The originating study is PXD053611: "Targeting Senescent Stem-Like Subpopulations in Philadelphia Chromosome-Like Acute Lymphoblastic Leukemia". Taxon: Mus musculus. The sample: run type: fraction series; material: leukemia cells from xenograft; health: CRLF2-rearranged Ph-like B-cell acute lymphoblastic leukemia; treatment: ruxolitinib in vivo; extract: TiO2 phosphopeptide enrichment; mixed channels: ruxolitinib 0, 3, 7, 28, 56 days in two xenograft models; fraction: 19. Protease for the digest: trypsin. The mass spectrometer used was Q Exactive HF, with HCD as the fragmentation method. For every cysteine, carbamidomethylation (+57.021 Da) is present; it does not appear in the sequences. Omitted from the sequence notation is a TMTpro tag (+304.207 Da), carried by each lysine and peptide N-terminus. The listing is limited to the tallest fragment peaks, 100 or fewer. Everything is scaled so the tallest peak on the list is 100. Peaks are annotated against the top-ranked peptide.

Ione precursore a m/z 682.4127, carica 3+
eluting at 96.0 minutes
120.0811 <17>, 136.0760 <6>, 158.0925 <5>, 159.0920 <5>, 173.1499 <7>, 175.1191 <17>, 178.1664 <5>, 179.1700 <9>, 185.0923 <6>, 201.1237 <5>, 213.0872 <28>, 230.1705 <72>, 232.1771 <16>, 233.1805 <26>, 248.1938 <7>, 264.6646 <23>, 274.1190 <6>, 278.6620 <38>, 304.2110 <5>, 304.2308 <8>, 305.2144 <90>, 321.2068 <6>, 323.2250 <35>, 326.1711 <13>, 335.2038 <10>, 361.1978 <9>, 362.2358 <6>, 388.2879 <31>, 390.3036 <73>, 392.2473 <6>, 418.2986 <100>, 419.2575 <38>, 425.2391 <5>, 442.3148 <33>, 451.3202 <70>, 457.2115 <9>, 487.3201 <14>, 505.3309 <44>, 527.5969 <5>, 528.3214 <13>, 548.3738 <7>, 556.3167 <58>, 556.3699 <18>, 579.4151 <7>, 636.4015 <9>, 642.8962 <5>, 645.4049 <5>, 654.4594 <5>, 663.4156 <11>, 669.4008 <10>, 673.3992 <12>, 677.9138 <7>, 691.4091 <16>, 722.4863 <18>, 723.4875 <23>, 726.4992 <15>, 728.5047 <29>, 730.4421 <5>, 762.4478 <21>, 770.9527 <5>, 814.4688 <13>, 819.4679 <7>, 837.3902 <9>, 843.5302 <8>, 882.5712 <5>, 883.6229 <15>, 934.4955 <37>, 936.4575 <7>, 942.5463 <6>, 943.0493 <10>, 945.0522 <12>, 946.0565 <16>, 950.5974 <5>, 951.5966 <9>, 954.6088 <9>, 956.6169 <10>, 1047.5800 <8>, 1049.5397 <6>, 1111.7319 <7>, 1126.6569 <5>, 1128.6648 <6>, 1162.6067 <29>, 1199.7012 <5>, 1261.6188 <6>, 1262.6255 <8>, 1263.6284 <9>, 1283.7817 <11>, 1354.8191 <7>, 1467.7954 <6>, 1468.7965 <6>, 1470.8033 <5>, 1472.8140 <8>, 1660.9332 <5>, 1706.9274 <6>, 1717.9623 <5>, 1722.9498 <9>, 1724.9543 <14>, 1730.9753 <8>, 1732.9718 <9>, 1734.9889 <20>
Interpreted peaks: 305.21 whole tag, 451.32 y1, 505.33 b2, 934.50 b6, 442.31 y2²⁺, 1162.61 b8, 762.45 b4, 556.37 y4²⁺, 691.41 b3, 883.62 y2, 487.32 b2-H2O, 673.40 b3-H2O, 1283.78 y6, 663.42 a3, 669.40 y7-NH3²⁺, 1047.58 b7, 677.91 y7²⁺, 819.47 b5, 1354.82 y7, 1111.73 y4, 770.95 y8²⁺, 159.09 imm. W
Interpretation: VTWAGDLDKK
Est. probability: 0.99
Alternative assignments: n/a
PTMs: only the fixed ones | Chemical formula: C75[13C]21H156N16[15N]6O25 | Error: +1.2 ppm | Bond coverage: 8 of 9 | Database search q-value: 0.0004 | From protein: Myelin protein zero-like protein 1 (Mpzl1, Q3TEW6) | Protein's organism: Mus musculus | Observed mass: 2044.216 Da